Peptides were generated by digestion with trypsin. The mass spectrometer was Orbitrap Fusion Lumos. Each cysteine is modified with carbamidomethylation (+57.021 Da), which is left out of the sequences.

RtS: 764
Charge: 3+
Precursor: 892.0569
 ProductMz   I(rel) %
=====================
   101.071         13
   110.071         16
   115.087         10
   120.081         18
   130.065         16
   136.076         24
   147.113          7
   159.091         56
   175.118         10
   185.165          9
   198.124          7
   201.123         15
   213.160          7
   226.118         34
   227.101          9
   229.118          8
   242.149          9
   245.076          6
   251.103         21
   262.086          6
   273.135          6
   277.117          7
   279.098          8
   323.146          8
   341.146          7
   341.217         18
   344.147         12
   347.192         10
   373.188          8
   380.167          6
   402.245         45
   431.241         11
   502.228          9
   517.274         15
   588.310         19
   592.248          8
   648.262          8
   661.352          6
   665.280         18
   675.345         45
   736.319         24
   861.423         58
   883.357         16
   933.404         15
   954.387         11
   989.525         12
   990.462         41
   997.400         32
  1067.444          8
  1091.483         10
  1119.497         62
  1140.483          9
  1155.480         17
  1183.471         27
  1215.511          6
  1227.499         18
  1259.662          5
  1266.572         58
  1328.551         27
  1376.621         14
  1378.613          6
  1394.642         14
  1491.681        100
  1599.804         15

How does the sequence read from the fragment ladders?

The precursor has m/z 892.0569 and charge 3+, which gives a neutral mass of 2673.149 Da.

Beginning at water plus a proton (19.018), read the y ions from the C-terminus:
y1 175.118: +156.100 = R
y3 402.245: +227.127 = perhaps A + R, or L/I + N, or Q + V (order unknown)
y4 517.274: +115.029 = D
y5 588.310: +71.036 = A
y6 675.345: +87.035 = S
y7 861.423: +186.078 = W
y8 990.462: +129.039 = E
y9 1119.497: +129.035 = E
y10 1266.572: +147.075 = F
y11 1394.642: +128.070 = Q
y12 1491.681: +97.039 = P
Delta mass, final y ion to intact peptide (MH+): 1182.48 = an unassigned stretch

b series read N-terminus first; origin at a proton (1.007):
b 323.146: +322.139 = an unassigned stretch
b 380.167: +57.021 = G
b 665.280: +285.113 = an unassigned stretch
b 736.319: +71.039 = A
b 883.357: +147.038 = M(+15.99)
b 997.400: +114.043 = N
b 1183.471: +186.071 = W

What the steps support is [gap 322.139]G[gap 285.113]AM(ox)NWPQFEEWSAD[gap 227.127]R; they leave the rest open.

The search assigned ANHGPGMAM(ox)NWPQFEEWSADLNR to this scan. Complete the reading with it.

322.139: ANH, 322.139 by calculation
285.113: PGM, 285.115 by calculation
227.127: LN, 227.127 by calculation
Peptide mass: 2673.149 Da (calculated).

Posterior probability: 99%
Peak labels:
immonium Q 101.07
immonium H 110.07
immonium F 120.08
immonium W 159.09
y1 175.12
PQ-CO internal 198.12
DL-CO internal 201.12
PQ internal 226.12
DL internal 229.12
M(ox)N internal 262.09
FE internal 277.12
b3 323.15
PQF internal 373.19
b4 380.17
y3 402.25
PQFE internal 502.23
y4 517.27
y5 588.31
b11++ 592.25
b7-NH3 648.26
b7 665.28
y6 675.35
b8 736.32
y7 861.42
b9 883.36
b10-CH4SO 933.40
y8 990.46
b10 997.40
y9 1119.50
a11 1155.48
b11 1183.47
y10 1266.57
y11-H2O 1376.62
y11 1394.64
y12 1491.68